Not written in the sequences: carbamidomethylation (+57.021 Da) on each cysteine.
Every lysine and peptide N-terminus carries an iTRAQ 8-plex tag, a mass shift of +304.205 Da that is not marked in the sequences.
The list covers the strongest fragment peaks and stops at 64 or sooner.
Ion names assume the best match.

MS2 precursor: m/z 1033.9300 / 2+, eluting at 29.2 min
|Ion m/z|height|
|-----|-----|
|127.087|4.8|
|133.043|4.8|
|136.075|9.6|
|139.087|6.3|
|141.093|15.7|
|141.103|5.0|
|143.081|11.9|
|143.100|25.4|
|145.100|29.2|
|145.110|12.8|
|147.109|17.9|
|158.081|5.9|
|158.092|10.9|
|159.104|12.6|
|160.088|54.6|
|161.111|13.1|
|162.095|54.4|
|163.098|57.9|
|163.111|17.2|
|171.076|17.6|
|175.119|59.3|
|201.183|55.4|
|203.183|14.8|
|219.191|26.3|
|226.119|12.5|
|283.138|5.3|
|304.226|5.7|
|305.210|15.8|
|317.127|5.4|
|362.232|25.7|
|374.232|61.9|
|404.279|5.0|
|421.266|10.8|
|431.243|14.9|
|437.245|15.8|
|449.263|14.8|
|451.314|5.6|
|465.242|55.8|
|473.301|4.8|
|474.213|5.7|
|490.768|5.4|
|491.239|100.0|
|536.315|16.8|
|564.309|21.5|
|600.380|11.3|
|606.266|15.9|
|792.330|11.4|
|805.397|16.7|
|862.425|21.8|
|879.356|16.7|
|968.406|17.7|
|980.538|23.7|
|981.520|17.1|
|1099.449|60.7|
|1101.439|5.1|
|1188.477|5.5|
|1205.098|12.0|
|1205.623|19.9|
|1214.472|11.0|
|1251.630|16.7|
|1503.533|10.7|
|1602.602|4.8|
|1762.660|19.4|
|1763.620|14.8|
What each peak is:
ion	m/z
imm. C(cam)	133.043
imm. Y	136.075
y1-NH3	158.092
y1	175.119
tag ion	305.210
int. CGV	317.127
a1	437.245
b1	465.242
y4-NH3	474.213
y4	491.239
a2	536.315
b2	564.309
y5	606.266
y7	792.330
y8	879.356
b5	968.406
y10	1099.449
b7	1188.477
y11	1214.472
y13	1503.533
y14	1602.602
ID: CVCEDGYSGEDCGVR (confidence 99%)
Formula: C74[13C]7H127N24[15N]O32S3 | Calculated mass: 2065.8446 Da | Error: +0.4 ppm | Intensity explained: 37% | Bond coverage: 9 of 14 | Source protein: Tenascin-X (TNXB, P22105) | Observed mass: 2065.845 Da

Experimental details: Organism: Homo sapiens. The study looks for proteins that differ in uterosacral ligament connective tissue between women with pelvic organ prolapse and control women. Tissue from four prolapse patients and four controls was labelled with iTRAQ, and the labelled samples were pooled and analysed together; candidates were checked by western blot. The enzyme used for digestion was trypsin. Instrument | Q Exactive.